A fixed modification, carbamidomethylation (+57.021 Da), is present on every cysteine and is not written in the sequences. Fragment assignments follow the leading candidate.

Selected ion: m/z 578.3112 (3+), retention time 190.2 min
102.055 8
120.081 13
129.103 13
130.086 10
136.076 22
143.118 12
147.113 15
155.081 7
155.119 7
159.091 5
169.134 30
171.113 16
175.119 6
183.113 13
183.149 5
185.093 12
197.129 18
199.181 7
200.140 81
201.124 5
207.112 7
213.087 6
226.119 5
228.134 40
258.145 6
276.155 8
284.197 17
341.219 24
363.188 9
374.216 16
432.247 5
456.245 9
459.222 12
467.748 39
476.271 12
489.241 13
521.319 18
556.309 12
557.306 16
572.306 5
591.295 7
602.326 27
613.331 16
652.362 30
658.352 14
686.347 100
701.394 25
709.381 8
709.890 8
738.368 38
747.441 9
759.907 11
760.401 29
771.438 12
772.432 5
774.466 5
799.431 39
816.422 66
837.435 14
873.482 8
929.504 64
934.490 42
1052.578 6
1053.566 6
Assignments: imm E = 102.055, imm F = 120.081, y1-H2O = 129.103, y1-NH3 = 130.086, y1 = 147.113, y2-H2O = 258.145, y2 = 276.155, y3 = 363.188, internal PVFD = 459.222, y8²⁺ = 467.748, y4 = 476.271, b5 = 557.306, prec-H2O³⁺ = 572.306, y5 = 591.295, a6 = 658.352, b6 = 686.347, y6 = 738.368, a7 = 771.438, b7 = 799.431, y7 = 837.435, y8 = 934.490
Ranked matches:
1. TRGLEEIPVFDISEK [almost certain]
Modifications: none; Elemental formula: C77H125N19O26; Explained intensity: 37%; Cleavages seen: 10 of 14; Measured neutral mass: 1731.912 Da; Order not fixed by the main ion series: T1-E5

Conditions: The sample was taken from Homo sapiens. The proteins were cleaved with trypsin. The technique used to fragment the peptides was HCD.